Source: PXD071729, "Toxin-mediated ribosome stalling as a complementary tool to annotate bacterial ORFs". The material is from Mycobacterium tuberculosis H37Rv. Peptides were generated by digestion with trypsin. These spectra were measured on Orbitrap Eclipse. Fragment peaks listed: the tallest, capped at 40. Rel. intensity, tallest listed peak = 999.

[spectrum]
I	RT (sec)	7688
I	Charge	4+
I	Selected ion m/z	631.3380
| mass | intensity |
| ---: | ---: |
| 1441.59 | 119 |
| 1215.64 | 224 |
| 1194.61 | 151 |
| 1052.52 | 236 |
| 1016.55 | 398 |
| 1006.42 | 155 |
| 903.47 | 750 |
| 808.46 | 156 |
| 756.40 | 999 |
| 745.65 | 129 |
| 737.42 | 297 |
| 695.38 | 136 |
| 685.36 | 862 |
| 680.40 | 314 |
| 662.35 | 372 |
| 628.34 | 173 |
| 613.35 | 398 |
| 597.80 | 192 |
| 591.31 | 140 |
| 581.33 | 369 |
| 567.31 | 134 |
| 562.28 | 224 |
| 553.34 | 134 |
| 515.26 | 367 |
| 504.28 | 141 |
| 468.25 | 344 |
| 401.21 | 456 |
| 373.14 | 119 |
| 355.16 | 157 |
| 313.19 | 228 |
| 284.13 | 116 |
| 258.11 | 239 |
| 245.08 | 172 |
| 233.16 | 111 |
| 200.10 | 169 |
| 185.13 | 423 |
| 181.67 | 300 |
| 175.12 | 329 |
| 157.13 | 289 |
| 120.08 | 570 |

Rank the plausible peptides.
* LPADALVGAEDAAIAQLFAGLNPER, secure

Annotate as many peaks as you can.
175.12 [y1 +R] | 401.21 [y3 +PE] | 515.26 [y4 +N] | 628.34 [y5 +L] | 685.36 [y6 +G] | 756.40 [y7 +A] | 903.47 [y8 +F] | 1016.55 [y9 +L] | 1215.64 [y11 +AQ] | 468.25 [b5] | 581.33 [b6 +L] | 680.40 [b7 +V] | 737.42 [b8 +G] | 808.46 [b9 +A] | 1052.52 [b11 +ED] | 1194.61 [b13 +AA] | 553.34 [a6] | 157.13 [int(AL-CO)] | 185.13 [int(AL)] | 200.10 [int(AQ)] | 245.08 [int(ED)] | 258.11 [int(ADA)] | 284.13 [int(PAD)] | 313.19 [int(IAQ)] | 355.16 [int(PADA)] | 373.14 [int(GAED)] | 120.08 [Imm-F]

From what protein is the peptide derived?
Acyl-CoA dehydrogenase FadE12 (fadE12, P9WQG3), residues 221 to 245.

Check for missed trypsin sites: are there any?
None.